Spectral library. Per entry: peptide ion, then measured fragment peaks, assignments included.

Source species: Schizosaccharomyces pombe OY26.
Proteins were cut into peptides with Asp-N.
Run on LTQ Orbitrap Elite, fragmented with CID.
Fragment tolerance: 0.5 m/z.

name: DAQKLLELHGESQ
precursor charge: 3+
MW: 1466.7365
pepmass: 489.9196
159.16	3 [a2]
187.04	5 [b2]
199.15	5
216.16	2
217.01	3
234.27	7
284.08	2
321.26	2
326.57	2
335.83	3
351.89	3
391.53	2
427.92	4
428.82	3
435.28	3
437.31	2
440.51	3
441.37	2
448.31	2
451.96	2
456.50	14 [b8++]
461.39	3
463.01	3
516.30	2
524.83	6 [b9++]
525.85	4
526.90	9
538.27	3 [b5-H2O]
551.43	4
553.34	2
556.29	4 [b5]
557.36	2
568.85	4
577.60	5
579.07	2
583.65	4
592.49	14
593.91	3
595.13	2
603.94	3
604.87	2
609.27	9 [b11-NH3++ or b11-H2O++]
610.30	2
615.07	3
618.07	100 [b11++]
619.27	3
623.93	11
632.75	15 [y11-H2O++ or y11-NH3++]
633.48	4
635.38	2
640.78	3
641.46	12 [y11++]
642.92	3
643.72	6
652.53	43 [b12-H2O++]
653.41	3
660.85	14
661.58	87 [b12++]
669.55	5
670.16	24 [y6]
717.06	4
726.19	19
798.58	3
799.38	2
ID confidence: almost certain

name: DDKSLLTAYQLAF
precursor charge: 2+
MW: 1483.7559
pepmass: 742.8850
292.26	13
405.17	13
460.34	8 [y4-H2O]
476.38	19
478.26	14 [y4]
541.47	15
547.54	25
559.33	26 [b5]
577.36	23
594.89	14
601.39	15
615.86	19
616.75	9
625.07	35 [b11++]
637.30	10
638.30	9
641.32	31 [y5]
642.34	21
646.40	16
648.36	25
651.52	58
653.41	8
654.41	17 [b6-H2O]
660.55	52 [b12++]
672.40	80 [b6]
673.42	16 [b6 isotope]
681.62	12
689.35	9
698.27	8
699.57	9
707.26	11
712.46	23 [y6]
755.49	20 [b7-H2O]
756.59	9 [b7-H2O isotope]
773.45	45 [b7]
774.51	11 [b7 isotope]
795.40	19 [y7-H2O]
800.24	10
806.26	10
808.83	12
809.58	9
813.45	40 [y7]
814.43	15 [y7 isotope]
826.45	21 [b8-H2O]
838.52	9
841.59	13
844.50	46 [b8]
845.63	15 [b8 isotope]
847.73	9
854.97	9
870.05	11
870.86	100
894.19	9
908.47	9
926.54	15 [y8]
960.91	13
989.66	12
1007.48	33 [b9]
1135.65	21 [b10]
1136.61	14 [b10 isotope]
1188.75	9
1206.81	10
1248.72	20 [b11]
1249.81	12 [b11 isotope]
ID confidence: almost certain

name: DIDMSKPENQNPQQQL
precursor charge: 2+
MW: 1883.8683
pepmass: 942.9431
344.22	21 [b3]
354.20	13
370.33	10
388.18	8 [y3]
482.23	8
562.27	32 [b5]
563.24	15 [b5 isotope]
596.23	13 [y5-NH3]
597.30	8
613.30	58 [y5]
614.39	27 [y5 isotope]
672.26	9 [b6-H2O]
690.45	13
713.35	19
727.32	25 [y6]
764.23	15
772.02	10
791.04	8
796.10	10
813.20	7 [b14++]
813.96	14
820.55	10
825.82	9
828.52	18
854.53	9
868.73	12
869.65	28
876.22	14
876.90	16
878.03	40
881.33	8
885.94	8
888.01	9
896.45	9
898.45	14 [b8-H2O]
902.06	14
904.43	14
908.62	21
910.61	7
912.25	10
1030.53	7 [b9]
1041.53	8
1044.27	7
1064.36	15
1072.23	12
1076.41	9
1158.51	15 [b10]
1159.55	17
1178.59	16
1179.68	16
1195.50	100 [y10]
1196.46	48 [y10 isotope]
1197.56	14
1238.52	7
1255.41	14 [b11-NH3]
1272.49	59 [b11]
1273.38	58 [b11 isotope]
1274.56	29
1410.69	7 [y12]
1481.25	7
1498.66	13
1609.67	10
1625.80	14 [b14]
1626.98	12 [b14 isotope]
ID confidence: almost certain